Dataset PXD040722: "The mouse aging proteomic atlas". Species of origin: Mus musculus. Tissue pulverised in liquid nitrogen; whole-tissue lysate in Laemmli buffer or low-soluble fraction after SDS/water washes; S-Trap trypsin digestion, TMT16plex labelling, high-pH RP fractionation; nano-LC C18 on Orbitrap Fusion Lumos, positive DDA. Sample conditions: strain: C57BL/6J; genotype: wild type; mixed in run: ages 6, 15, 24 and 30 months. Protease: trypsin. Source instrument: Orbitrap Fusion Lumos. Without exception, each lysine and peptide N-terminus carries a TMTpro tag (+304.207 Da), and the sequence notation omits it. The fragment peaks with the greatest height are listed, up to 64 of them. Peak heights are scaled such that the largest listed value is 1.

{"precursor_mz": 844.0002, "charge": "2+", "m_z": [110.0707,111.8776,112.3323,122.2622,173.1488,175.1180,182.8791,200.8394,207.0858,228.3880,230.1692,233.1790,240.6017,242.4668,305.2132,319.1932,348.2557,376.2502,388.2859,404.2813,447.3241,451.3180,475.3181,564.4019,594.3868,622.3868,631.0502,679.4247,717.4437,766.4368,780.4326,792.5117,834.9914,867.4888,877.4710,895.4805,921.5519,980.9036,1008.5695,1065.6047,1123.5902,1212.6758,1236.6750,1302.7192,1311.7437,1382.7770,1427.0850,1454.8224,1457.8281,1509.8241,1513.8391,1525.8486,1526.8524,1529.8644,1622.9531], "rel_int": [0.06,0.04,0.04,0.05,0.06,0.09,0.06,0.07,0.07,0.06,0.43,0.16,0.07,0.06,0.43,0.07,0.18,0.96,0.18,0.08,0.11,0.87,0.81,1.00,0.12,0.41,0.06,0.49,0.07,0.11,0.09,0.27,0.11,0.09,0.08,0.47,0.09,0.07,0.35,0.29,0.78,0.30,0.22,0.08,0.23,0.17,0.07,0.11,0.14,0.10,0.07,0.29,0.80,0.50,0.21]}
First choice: AVFGSEIDLK [confident, 99%]
Modified residues: only the fixed ones
Formula: C65[13C]14H129N13[15N]4O22
Explained intensity: 66%
Protein's organism: Mus musculus
Specificity: one end was not made by the enzyme
Order taken from the database: G4-S5
Peaks accounted for: 305.2132 [cleaved tag]; 348.2557 [a1]; 376.2502 [b1]; 447.3241 [a2]; 451.3180 [y1]; 475.3181 [b2]; 564.4019 [y2]; 594.3868 [a3]; 622.3868 [b3]; 679.4247 [y3]; 766.4368 [b5]; 792.5117 [y4]; 834.9914 [prec-H2O²⁺]; 867.4888 [a6]; 877.4710 [b6-H2O]; 895.4805 [b6]; 921.5519 [y5]; 1008.5695 [b7]; 1065.6047 [y7]; 1123.5902 [b8]; 1212.6758 [y8]; 1236.6750 [b9]; 1311.7437 [y9]